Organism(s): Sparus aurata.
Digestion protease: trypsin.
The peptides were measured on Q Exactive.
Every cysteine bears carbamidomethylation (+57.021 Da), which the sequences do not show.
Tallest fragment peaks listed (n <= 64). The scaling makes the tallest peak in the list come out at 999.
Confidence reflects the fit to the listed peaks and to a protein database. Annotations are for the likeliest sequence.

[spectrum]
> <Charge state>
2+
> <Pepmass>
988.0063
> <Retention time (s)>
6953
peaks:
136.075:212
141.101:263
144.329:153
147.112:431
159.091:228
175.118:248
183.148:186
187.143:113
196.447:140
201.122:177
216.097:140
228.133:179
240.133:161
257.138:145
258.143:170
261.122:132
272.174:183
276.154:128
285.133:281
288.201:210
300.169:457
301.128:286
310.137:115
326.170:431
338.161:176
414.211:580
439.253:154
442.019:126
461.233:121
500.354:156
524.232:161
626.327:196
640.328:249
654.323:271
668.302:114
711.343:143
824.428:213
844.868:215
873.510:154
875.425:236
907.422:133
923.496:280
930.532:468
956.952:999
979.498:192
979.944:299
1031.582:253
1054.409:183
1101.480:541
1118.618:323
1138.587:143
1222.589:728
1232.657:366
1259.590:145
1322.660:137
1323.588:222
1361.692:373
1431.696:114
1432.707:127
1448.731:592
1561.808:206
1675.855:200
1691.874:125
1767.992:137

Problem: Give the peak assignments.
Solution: 159.091 -> imm. W; 175.118 -> y1; 216.097 -> int. TGG; 272.174 -> a2; 288.201 -> y2; 300.169 -> b2; 414.211 -> b3; 500.354 -> y4; 873.510 -> y8; 930.532 -> y9; 979.498 -> p-17^2+; 1031.582 -> y10; 1118.618 -> y11; 1232.657 -> y12; 1361.692 -> y13; 1431.696 -> y14-17; 1432.707 -> y14-17 iso1; 1448.731 -> y14; 1561.808 -> y15; 1675.855 -> y16

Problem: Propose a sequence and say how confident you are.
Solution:
1. IWNLSENSTGGSTQLVLR - very likely, 90%

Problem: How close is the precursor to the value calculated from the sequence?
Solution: We calculate m/z 988.0158, so the error is -9.6 ppm.

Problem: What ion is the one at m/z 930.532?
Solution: The ion y9 accounts for m/z 930.532: the last 9 residues (GGSTQLVLR), charge 1+.

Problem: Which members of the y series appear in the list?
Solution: y1, y2, y4, y8, y9, y10, y11, y12, y13, y14, y15 and y16.